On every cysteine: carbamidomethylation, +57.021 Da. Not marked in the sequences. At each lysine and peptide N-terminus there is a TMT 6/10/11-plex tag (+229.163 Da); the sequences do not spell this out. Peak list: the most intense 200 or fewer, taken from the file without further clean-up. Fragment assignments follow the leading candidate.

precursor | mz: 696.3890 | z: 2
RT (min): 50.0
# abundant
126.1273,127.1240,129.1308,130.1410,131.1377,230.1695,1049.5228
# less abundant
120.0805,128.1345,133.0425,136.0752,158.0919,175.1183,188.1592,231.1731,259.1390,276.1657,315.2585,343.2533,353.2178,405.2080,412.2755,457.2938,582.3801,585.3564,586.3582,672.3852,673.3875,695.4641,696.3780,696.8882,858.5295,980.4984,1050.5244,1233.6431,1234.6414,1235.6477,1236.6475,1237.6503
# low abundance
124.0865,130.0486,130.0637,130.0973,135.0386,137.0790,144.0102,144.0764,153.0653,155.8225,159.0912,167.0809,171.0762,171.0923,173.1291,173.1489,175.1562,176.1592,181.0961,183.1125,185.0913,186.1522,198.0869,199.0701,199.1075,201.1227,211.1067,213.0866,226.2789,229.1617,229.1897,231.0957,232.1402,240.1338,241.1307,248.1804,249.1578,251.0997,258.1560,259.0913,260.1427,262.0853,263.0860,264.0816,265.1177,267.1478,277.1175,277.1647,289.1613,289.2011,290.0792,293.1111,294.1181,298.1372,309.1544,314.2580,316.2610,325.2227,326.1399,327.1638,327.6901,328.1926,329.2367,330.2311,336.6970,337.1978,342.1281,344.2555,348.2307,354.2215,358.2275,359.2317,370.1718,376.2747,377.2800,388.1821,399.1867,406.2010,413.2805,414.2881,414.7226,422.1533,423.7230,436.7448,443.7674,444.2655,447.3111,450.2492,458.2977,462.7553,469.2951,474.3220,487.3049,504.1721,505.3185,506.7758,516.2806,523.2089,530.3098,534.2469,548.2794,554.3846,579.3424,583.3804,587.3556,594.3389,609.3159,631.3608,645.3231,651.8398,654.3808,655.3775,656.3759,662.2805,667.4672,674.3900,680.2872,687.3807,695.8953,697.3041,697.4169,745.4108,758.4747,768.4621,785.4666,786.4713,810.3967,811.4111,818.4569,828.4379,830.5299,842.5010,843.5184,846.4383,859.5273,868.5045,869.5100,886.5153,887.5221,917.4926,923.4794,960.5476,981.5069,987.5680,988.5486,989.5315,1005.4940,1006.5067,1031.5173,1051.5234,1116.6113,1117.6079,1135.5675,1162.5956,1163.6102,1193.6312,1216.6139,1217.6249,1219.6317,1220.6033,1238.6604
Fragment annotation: 230.1695 is cleaved tag, 1049.5228 is y9, 126.1273 is tag reporter, 127.1240 is tag reporter, 130.1410 is tag reporter, 129.1308 is tag reporter, 131.1377 is tag reporter, 315.2585 is a1, 128.1345 is tag reporter, 276.1657 is y2, 1050.5244 is y9 isotope, 175.1183 is y1, 343.2533 is b1, 136.0752 is Imm-Y, 353.2178 is int. S[Dehydrated]GLI, 582.3801 is b4, 158.0919 is y1-NH3, 858.5295 is b6, 412.2755 is b2, 405.2080 is y3, 259.1390 is y2-NH3, 231.1731 is cleaved tag isotope, 980.4984 is y8, 293.1111 is int. YE, 987.5680 is b7, 554.3846 is a4, 240.1338 is int. S[Dehydrated]GL, 469.2951 is b3, 1116.6113 is b8, 981.5069 is y8 isotope, 1051.5234 is y9 2nd isotope, 422.1533 is int. YEE, 316.2610 is a1 isotope, 859.5273 is b6 isotope, 344.2555 is b1 isotope, 583.3804 is b4 isotope, 680.2872 is y5-NH3, 354.2215 is int. S[Dehydrated]GLI isotope, 388.1821 is y3-NH3, 1117.6079 is b8 isotope, 265.1177 is int. YE-CO, 213.0866 is int. ET-H2O, 810.3967 is y6, 534.2469 is y4, 923.4794 is y7, 259.0913 is int. EE, 231.0957 is int. ET, 413.2805 is b2 isotope, 1031.5173 is y9-H2O, 830.5299 is a6, 258.1560 is y2-H2O, 687.3807 is prec-H2O 2+, 137.0790 is Imm-Y isotope, 260.1427 is y2-NH3 isotope
Possible identities:
1) IS[Dehydrated]GLIYEETR (very likely, 90%)
Modifications: dehydration on S2 | Chemical formula: C60[13C]4H103N14[15N]O19 | Monoisotopic mass: 1390.7659 Da | Matched intensity: 64% | Backbone bonds with an ion: 8 of 9 | Organism: Homo sapiens | Residues the ladder does not order: I5-Y6

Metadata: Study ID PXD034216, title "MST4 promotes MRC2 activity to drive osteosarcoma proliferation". The sample was obtained from Homo sapiens. Proteolysis was carried out with trypsin. Tandem mass spectra were obtained on Orbitrap Fusion by means of HCD fragmentation.